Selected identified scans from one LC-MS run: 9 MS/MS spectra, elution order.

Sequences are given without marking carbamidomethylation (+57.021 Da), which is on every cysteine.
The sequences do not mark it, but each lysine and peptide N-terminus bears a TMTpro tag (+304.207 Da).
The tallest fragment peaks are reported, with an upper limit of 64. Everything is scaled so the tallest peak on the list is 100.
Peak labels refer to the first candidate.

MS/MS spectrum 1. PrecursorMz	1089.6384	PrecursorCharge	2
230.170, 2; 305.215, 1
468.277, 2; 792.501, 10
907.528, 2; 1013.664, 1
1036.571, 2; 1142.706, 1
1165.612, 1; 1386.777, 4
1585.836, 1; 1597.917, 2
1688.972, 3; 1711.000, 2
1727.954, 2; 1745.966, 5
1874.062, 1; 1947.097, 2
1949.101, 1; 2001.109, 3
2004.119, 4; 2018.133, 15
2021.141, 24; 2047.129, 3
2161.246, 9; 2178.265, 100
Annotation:
792.50 → y4
907.53 → y5 +D
1036.57 → y6 +E
1165.61 → y7 +E
1597.92 → y8 +K
1711.00 → y9 +L
468.28 → b1 +Y
1013.66 → b3 +LK
1142.71 → b4 +E
1386.78 → b6 +ED
1727.95 → b9 +ANR
2178.27 → precursor
305.22 → whole tag
What it could be:
1. YLKEEDANRK (90%)
Modified residues: only the fixed ones | Protein: Cell adhesion molecule 2 (Cadm2, Q1WIM2)

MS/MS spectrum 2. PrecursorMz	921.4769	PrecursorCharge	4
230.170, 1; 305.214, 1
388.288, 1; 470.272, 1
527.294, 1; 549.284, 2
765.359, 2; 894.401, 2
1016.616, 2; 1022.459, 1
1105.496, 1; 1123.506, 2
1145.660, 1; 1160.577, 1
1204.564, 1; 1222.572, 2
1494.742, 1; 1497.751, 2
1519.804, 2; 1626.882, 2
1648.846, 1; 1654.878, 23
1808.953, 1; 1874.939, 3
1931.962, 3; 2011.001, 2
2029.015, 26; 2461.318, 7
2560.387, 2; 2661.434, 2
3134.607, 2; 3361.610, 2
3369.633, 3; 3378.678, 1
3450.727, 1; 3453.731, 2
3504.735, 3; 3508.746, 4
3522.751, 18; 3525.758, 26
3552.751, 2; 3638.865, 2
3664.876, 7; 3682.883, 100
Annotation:
470.27 → y4
527.29 → y5 +G
1016.62 → y7 +GK
1145.66 → y8 +E
1519.80 → y12
1648.85 → y13 +E
1874.94 → y15 +PE
1931.96 → y16 +G
2029.02 → y17 +P
2461.32 → y18 +K
2560.39 → y19 +V
2661.43 → y20 +T
3134.61 → y24
549.28 → b2 +ED
765.36 → b4 +SE
894.40 → b5 +E
1022.46 → b6 +Q
1123.51 → b7 +T
1222.57 → b8 +V
1654.88 → b9 +K
1808.95 → b11 +PG
3508.75 → b25
2011.00 → y17-H2O
1105.50 → b7-H2O
1204.56 → b8-H2O
1626.88 → a9
3682.88 → precursor
305.21 → whole tag
What it could be:
1. EDSEEQTVKPGPEEGTSEEGKGPPTR (99%)
Modified residues: only the fixed ones

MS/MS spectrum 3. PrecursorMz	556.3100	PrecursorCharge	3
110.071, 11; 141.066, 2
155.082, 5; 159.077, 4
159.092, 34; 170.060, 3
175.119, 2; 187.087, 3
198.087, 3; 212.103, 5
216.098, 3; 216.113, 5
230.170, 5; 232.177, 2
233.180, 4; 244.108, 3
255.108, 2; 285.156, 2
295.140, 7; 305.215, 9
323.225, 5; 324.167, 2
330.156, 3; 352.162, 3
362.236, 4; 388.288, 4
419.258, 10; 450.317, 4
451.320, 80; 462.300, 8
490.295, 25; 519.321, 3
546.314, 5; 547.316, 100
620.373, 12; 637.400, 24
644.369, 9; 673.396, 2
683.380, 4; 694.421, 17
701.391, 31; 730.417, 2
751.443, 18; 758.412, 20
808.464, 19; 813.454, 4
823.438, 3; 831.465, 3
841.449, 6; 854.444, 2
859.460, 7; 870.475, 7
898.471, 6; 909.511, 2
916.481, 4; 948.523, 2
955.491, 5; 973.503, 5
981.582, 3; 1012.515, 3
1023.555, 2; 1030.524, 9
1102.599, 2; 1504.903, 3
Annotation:
451.32 → y1 +K
637.40 → y2 +W
694.42 → y3 +G
751.44 → y4 +G
808.46 → y5 +G
909.51 → y6 +T
1023.56 → y8 +GG
362.24 → b1 +G
419.26 → b2 +G
490.30 → b3 +A
547.32 → b4 +G
644.37 → b5 +P
701.39 → b6 +G
758.41 → b7 +G
859.46 → b8 +T
916.48 → b9 +G
973.50 → b10 +G
1030.52 → b11 +G
620.37 → y2-NH3
948.52 → y7-H2O
1102.60 → y9-H2O
683.38 → b6-H2O
841.45 → b8-H2O
898.47 → b9-H2O
955.49 → b10-H2O
1012.52 → b11-H2O
462.30 → a3
519.32 → a4
673.40 → a6
730.42 → a7
831.47 → a8
141.07 → int(GT-H2O)
155.08 → int(GP)
159.08 → int(GT)
198.09 → int(GGT-H2O)
212.10 → int(GPG)
216.10 → int(GGT)
216.11 → int(GW-CO)
244.11 → int(GW)
159.09 → imm(W)
305.22 → whole tag
What it could be:
1. GGAGPGGTGGGWK (99%)
Modified residues: only the fixed ones | Protein: Golgi apparatus protein 1 (Glg1, Q62638)

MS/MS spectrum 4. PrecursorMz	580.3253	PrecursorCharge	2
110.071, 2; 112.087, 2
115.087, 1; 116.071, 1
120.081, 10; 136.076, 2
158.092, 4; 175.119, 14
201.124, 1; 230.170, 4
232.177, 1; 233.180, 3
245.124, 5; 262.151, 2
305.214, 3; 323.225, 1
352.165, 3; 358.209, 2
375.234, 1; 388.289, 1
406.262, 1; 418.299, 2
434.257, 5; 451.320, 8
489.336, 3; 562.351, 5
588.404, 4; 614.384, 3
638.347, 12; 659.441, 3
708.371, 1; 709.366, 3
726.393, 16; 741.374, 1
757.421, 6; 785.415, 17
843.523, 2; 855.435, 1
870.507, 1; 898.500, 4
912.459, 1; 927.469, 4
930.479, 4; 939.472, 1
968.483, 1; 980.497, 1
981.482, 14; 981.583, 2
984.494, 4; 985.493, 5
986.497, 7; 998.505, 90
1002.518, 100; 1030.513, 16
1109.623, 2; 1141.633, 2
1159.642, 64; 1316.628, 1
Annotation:
175.12 → y1 +R
262.15 → y2 +S
375.23 → y3 +L
726.39 → y6 +FGF
434.26 → b1 +E
638.35 → b3 +FG
785.42 → b4 +F
898.50 → b5 +L
158.09 → y1-NH3
245.12 → y2-NH3
358.21 → y3-NH3
709.37 → y6-NH3
406.26 → a1
757.42 → a4
870.51 → a5
1159.64 → precursor
352.17 → int(FGF)
112.09 → imm(R-NH3)
120.08 → imm(F)
305.21 → whole tag
What it could be:
1. EFGFLSR (99%)
Modified residues: only the fixed ones | Protein: Adenosine 5'-monophosphoramidase HINT3 (Hint3, Q8K3P7)

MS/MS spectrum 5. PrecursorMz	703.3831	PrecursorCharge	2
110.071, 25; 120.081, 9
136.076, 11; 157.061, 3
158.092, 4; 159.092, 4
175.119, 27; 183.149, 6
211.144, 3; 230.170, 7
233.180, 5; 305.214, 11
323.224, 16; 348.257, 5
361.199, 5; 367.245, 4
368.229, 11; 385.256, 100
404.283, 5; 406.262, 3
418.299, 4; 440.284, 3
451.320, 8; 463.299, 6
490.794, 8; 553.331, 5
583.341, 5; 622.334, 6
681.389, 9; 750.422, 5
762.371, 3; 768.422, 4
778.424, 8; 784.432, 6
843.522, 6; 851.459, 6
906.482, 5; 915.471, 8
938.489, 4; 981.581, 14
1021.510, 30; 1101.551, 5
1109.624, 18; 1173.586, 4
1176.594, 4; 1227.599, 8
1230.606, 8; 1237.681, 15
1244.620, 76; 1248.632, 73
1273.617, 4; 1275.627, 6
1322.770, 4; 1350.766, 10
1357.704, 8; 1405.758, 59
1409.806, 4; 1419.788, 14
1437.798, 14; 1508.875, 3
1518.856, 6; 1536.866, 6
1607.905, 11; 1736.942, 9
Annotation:
175.12 → y1 +R
385.26 → y3 +PI
784.43 → y7
915.47 → y8 +M
622.33 → b2 +WM
778.42 → b4 +GV
906.48 → b5 +Q
1021.51 → b6 +D
158.09 → y1-NH3
367.25 → y3-H2O
368.23 → y3-NH3
463.30 → a1
1405.76 → precursor
159.09 → imm(W)
305.21 → whole tag
What it could be:
1. WMGVQDPIR (99%)
Modified residues: only the fixed ones | Protein: Ceramide synthase 4 (Cers4, A0ABK0LSK3)

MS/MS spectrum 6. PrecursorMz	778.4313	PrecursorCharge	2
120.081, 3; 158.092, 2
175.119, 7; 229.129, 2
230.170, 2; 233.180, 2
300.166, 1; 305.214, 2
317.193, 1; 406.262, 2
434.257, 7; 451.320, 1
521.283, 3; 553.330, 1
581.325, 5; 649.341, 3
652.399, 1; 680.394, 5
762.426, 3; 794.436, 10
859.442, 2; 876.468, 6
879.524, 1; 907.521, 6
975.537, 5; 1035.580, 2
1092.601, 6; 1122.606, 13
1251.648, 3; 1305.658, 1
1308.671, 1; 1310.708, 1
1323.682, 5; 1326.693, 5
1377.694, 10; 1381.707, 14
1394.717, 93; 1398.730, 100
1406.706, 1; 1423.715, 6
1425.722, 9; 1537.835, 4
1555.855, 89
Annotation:
175.12 → y1 +R
317.19 → y3 +AA
521.28 → y5 +GF
649.34 → y6 +Q
762.43 → y7 +L
876.47 → y8 +N
975.54 → y9 +V
1122.61 → y10 +F
434.26 → b1 +E
581.33 → b2 +F
680.39 → b3 +V
794.44 → b4 +N
907.52 → b5 +L
1035.58 → b6 +Q
1092.60 → b7 +G
1310.71 → b9 +FA
158.09 → y1-NH3
229.13 → y2-NH3
300.17 → y3-NH3
859.44 → y8-NH3
406.26 → a1
553.33 → a2
652.40 → a3
879.52 → a5
1555.86 → precursor
120.08 → imm(F)
305.21 → whole tag
What it could be:
1. EFVNLQGFAAR (99%)
Modified residues: only the fixed ones | Protein: F-box/LRR-repeat protein 16 (Fbxl16, Q5MJ12)

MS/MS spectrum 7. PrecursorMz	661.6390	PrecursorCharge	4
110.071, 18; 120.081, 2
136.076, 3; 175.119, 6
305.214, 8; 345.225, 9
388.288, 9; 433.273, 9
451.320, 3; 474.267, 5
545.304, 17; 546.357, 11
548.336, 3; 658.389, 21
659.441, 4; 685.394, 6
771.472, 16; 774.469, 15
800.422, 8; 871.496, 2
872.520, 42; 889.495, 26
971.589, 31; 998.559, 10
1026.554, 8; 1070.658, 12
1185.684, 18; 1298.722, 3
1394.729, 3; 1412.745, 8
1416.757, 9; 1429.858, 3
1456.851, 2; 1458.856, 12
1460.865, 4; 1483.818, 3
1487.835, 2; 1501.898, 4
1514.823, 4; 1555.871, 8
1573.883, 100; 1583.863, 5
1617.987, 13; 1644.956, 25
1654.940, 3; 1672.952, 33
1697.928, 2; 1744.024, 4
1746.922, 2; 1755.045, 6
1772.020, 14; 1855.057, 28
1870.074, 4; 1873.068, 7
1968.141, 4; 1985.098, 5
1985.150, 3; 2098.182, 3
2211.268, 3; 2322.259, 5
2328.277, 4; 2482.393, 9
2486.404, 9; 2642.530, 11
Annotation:
175.12 → y1 +R
345.23 → y3 +GL
474.27 → y4 +E
545.30 → y5 +A
658.39 → y6 +L
771.47 → y7 +L
872.52 → y8 +T
971.59 → y9 +V
1070.66 → y10 +V
1185.68 → y11 +D
1617.99 → y12 +K
1755.05 → y13 +H
1870.07 → y14 +D
1985.10 → y15 +D
2098.18 → y16 +L
2211.27 → y17 +L
433.27 → b1 +Q
546.36 → b2 +L
659.44 → b3 +L
774.47 → b4 +D
889.50 → b5 +D
1026.55 → b6 +H
1458.86 → b7 +K
1573.88 → b8 +D
1672.95 → b9 +V
1772.02 → b10 +V
1873.07 → b11 +T
1555.87 → b8-H2O
1654.94 → b9-H2O
1855.06 → b11-H2O
1968.14 → b12-H2O
998.56 → a6
1644.96 → a9
1744.02 → a10
548.34 → int(KD)
685.39 → int(DHK)
800.42 → int(DDHK)
110.07 → imm(H)
305.21 → whole tag
What it could be:
1. QLLDDHKDVVTLLAEGLR (99%)
Modified residues: only the fixed ones | Protein: Branched-chain alpha-ketoacid dehydrogenase kinase (Bckdk, Q00972)

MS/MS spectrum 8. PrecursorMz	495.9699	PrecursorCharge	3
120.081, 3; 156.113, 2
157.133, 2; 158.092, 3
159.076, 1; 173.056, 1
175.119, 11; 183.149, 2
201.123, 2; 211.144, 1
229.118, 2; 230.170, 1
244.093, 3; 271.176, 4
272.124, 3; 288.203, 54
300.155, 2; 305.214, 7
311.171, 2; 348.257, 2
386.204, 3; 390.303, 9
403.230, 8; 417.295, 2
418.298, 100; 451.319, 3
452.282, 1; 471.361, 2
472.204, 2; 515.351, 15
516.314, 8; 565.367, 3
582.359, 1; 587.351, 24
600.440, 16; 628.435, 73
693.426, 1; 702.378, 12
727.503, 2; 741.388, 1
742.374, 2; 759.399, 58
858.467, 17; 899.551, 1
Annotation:
175.12 → y1 +R
288.20 → y2 +L
403.23 → y3 +D
516.31 → y4 +I
587.35 → y5 +A
702.38 → y6 +D
759.40 → y7 +G
858.47 → y8 +V
418.30 → b1 +L
515.35 → b2 +P
628.44 → b3 +L
727.50 → b4 +V
899.55 → b6 +GD
158.09 → y1-NH3
271.18 → y2-NH3
386.20 → y3-NH3
741.39 → y7-H2O
742.37 → y7-NH3
390.30 → a1
600.44 → a3
173.06 → int(GD)
183.15 → int(PL-CO)
201.12 → int(ID-CO)
211.14 → int(PL)
229.12 → int(ID)
244.09 → int(GDA)
272.12 → int(VGD)
300.16 → int(DAI)
305.21 → whole tag
What it could be:
1. LPLVGDAIDLR (99%)
Modified residues: only the fixed ones | Protein: Piccolo (presynaptic cytomatrix protein) (Pclo, F1M7V4)

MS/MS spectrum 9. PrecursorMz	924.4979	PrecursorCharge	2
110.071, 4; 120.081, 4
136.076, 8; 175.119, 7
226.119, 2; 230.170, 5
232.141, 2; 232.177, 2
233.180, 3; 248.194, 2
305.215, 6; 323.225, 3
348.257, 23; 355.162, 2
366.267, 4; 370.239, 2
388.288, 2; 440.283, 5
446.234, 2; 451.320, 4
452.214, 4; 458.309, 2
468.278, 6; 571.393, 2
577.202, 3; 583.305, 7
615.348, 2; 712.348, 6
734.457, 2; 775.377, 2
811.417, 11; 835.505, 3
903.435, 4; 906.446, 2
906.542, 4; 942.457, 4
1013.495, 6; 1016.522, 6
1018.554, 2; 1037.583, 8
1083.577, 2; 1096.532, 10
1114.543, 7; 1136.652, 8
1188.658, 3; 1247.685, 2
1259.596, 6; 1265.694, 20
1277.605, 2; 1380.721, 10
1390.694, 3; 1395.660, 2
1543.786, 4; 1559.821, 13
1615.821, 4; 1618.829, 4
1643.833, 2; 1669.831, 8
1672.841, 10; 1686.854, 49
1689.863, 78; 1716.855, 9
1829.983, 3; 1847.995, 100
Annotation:
175.12 → y1 +R
232.14 → y2 +G
458.31 → y4 +LL
571.39 → y5 +I
734.46 → y6 +Y
835.51 → y7 +T
906.54 → y8 +A
1037.58 → y9 +M
1136.65 → y10 +V
1265.69 → y11 +E
1380.72 → y12 +D
468.28 → b1 +Y
583.31 → b2 +D
712.35 → b3 +E
811.42 → b4 +V
942.46 → b5 +M
1013.50 → b6 +A
1114.54 → b7 +T
1277.61 → b8 +Y
1390.69 → b9 +I
1247.69 → y11-H2O
1096.53 → b7-H2O
1259.60 → b8-H2O
440.28 → a1
1848.00 → precursor
136.08 → imm(Y)
305.22 → whole tag
What it could be:
1. YDEVMATYILLGR (99%)
Modified residues: only the fixed ones | Protein: Serine/threonine-protein kinase MARK1 (Mark1, O08678)

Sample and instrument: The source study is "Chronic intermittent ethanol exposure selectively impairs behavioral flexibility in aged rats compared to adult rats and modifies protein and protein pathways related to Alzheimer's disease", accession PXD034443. The sample was obtained from Rattus norvegicus. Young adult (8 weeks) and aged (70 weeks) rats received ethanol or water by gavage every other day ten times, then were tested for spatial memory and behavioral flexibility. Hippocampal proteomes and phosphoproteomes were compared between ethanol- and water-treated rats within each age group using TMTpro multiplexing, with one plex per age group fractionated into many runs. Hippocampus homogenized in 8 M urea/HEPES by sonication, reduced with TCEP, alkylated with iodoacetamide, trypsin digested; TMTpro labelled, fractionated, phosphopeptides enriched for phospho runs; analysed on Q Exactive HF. Sample details: material: hippocampus; time: aged (70 weeks old at start); tmt mix: ethanol gavage and water gavage rats; fraction: 8. Proteolysis was carried out with trypsin. Analysis was carried out on Q Exactive HF.